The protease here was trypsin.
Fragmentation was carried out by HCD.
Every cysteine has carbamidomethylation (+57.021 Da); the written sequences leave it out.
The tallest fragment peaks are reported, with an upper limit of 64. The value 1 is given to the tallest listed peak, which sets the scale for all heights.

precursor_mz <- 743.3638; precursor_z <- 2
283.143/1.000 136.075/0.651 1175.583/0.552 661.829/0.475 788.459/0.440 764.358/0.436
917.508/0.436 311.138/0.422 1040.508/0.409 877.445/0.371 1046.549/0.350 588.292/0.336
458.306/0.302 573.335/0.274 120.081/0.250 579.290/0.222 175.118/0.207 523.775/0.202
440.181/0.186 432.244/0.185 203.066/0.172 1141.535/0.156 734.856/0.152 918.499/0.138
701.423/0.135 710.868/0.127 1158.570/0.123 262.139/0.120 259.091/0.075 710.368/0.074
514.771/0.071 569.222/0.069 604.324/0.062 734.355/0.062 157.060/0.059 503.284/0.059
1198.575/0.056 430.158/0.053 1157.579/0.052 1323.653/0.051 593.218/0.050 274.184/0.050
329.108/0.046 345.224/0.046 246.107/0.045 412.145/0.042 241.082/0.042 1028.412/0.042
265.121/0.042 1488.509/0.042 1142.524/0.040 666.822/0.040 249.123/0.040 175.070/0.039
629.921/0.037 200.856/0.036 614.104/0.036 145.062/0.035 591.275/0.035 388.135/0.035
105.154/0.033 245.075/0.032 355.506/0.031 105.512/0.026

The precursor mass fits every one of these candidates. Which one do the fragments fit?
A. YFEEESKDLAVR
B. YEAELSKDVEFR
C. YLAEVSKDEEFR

Final answer: A, YFEEESKDLAVR. The b and y ions that match come to 17 for A, 2 for B and 2 for C.

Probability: 99%
What each peak is:
| m/z | ion |
|---|---|
| 120.081 | F immonium |
| 136.075 | Y immonium |
| 175.118 | y1 |
| 241.082 | internal EE-H2O |
| 259.091 | internal EE |
| 274.184 | y2 |
| 283.143 | a2 |
| 311.138 | b2 |
| 345.224 | y3 |
| 388.135 | internal EEE |
| 440.181 | b3 |
| 458.306 | y4 |
| 514.771 | y9-H2O++ |
| 523.775 | y9++ |
| 569.222 | b4 |
| 573.335 | y5 |
| 579.290 | y10-H2O++ |
| 588.292 | y10++ |
| 661.829 | y11++ |
| 701.423 | y6 |
| 734.355 | prec-H2O++ |
| 734.856 | prec-NH3++ |
| 788.459 | y7 |
| 917.508 | y8 |
| 1028.412 | b8 |
| 1046.549 | y9 |
| 1157.579 | y10-H2O |
| 1158.570 | y10-NH3 |
| 1175.583 | y10 |
Further peaks fit a co-eluting peptide: SDSGTYICTAGIDK, 2+, precursor 744.34. Ions: b2 203.066, y2 262.139, y4 432.244, y5 503.284, y6 604.324, y7 764.358, y8 877.445, y9 1040.508, y11 1198.575